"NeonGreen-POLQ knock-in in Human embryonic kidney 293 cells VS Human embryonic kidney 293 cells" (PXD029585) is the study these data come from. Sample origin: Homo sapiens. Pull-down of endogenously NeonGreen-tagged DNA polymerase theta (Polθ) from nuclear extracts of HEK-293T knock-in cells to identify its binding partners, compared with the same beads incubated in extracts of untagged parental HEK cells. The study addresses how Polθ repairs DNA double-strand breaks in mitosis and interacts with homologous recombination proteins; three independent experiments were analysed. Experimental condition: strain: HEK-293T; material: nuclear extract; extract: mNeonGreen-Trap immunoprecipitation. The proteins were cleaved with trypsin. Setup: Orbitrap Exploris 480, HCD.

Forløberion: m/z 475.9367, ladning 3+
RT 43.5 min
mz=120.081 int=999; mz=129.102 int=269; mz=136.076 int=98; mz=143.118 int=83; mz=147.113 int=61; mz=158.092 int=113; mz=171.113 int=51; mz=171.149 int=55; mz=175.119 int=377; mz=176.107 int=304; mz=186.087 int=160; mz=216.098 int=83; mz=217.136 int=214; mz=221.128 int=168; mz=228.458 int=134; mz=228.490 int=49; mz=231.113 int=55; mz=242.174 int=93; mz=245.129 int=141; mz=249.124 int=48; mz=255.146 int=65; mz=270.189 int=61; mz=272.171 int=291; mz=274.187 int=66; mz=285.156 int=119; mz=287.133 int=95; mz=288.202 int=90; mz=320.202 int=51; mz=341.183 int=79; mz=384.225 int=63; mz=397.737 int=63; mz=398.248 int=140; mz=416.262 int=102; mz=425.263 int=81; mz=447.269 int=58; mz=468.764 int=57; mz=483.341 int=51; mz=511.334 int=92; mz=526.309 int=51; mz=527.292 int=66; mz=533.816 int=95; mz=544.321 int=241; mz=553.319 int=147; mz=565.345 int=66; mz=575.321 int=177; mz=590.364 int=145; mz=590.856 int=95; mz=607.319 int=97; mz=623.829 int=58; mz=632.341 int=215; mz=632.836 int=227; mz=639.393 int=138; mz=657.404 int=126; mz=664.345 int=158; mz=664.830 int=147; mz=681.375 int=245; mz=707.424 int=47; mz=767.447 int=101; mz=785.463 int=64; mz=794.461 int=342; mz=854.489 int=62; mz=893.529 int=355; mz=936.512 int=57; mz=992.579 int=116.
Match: FTNAVVLQQHIR [almost certain]
Monoisotopic mass: 1424.7888 Da
Error: -0.4 ppm
Cleavages seen: 8 of 11
Observed mass: 1424.788 Da
Identified fragments: 175.119 is y1; 288.202 is y2; 425.263 is y3; 553.319 is y4; 681.375 is y5; 794.461 is y6; 397.737 is y6++; 893.529 is y7; 447.269 is y7++; 249.124 is b2; 632.341 is b6; 158.092 is y1-NH3; 664.345 is y5-NH3; 231.113 is b2-H2O; 221.128 is a2; 285.156 is NAV internal; 287.133 is TNA internal; 384.225 is NAVV internal; 120.081 is Imm-F
Likely co-fragmented peptide: LRQLQQLQQLR, 3+, precursor 475.29. Ions: 398.248 is b3; 416.262 is y3; 511.334 is b4; 544.321 is y4; 639.393 is b5; 657.404 is y5; 767.447 is b6; 785.463 is y6